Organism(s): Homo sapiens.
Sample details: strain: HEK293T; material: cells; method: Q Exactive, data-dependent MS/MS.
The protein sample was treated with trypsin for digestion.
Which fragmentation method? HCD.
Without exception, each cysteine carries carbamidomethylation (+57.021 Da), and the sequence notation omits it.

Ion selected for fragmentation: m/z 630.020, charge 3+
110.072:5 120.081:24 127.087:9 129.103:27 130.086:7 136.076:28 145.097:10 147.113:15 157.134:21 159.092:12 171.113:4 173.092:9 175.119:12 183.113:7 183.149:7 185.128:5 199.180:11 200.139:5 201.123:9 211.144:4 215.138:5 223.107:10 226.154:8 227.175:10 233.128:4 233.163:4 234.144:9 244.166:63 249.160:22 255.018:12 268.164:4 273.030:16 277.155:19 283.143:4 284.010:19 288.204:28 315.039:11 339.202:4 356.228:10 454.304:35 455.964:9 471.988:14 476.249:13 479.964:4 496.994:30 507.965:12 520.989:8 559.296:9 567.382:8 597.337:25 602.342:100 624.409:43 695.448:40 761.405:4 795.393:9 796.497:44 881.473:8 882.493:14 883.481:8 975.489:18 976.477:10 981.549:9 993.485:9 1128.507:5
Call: [Carbamyl]-ALKMHGGGPTVTAGLPLPK
Conf.: 98%
Modifications: carbamylation on the N-terminus
Formula: C84H142N24O23S
Calculated monoisotopic mass: 1887.0400 Da
Order not shown by the fragments: A1-K3, M4-G8, P9-T10, P16-L17
Fragment assignments:
110.072  immonium H
129.103  y_1-H2O
130.086  y_1-NH3
147.113  y_1
200.139  a_2
226.154  y_2-H2O
244.166  y_2
268.164  internal-GLP
339.202  b_3-NH3
356.228  b_3
454.304  y_4
567.382  y_5
624.409  y_6
695.448  y_7
795.393  b_8
796.497  y_8
975.489  b_10-H2O
976.477  b_10-NH3
993.485  b_10